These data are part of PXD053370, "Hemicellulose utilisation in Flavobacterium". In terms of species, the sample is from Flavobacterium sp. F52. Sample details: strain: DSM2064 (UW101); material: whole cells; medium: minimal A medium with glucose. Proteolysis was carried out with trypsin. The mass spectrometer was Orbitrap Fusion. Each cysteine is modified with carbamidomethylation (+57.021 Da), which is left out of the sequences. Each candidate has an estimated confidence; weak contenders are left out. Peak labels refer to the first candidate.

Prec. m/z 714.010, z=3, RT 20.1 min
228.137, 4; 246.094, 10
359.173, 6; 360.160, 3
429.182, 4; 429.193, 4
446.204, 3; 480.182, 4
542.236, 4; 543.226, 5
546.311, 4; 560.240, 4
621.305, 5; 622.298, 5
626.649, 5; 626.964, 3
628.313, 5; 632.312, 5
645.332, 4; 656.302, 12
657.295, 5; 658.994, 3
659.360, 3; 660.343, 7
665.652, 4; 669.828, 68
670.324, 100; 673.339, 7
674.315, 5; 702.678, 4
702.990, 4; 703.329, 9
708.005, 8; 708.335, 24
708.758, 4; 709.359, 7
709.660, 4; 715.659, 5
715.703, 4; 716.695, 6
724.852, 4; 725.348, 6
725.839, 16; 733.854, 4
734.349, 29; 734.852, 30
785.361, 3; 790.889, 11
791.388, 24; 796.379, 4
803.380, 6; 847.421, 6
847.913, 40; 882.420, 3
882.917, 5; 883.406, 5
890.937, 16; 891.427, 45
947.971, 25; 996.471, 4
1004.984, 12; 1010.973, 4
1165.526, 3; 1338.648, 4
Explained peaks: 659.360 y5, 621.305 y11^2+, 1338.648 y12, 669.828 y12^2+, 734.349 y13^2+, 790.889 y14^2+, 847.913 y15^2+, 891.427 y16^2+, 947.971 y17^2+, 632.312 y17^3+, 1004.984 y18^2+, 246.094 b2, 359.173 b3, 446.204 b4, 560.240 b5, 673.339 b6, 725.348 y13-H2O^2+, 725.839 y13-NH3^2+, 882.420 y16-H2O^2+, 882.917 y16-NH3^2+, 996.471 y18-NH3^2+, 429.182 b4-NH3, 542.236 b5-H2O, 543.226 b5-NH3, 656.302 b6-NH3, 708.005 precursor-H2O^3+, 708.335 precursor-NH3^3+, 670.324 y12^2+ isotope, 734.852 y13^2+ isotope
Match: MNLSNLQ(deam)PAEGSTHNQNKR
Posterior probability: 0.85
Calculated mass: 2139.0127 Da; Neutral mass: 2139.008 Da; Stretches of unproven order: A9-H14, N15-R19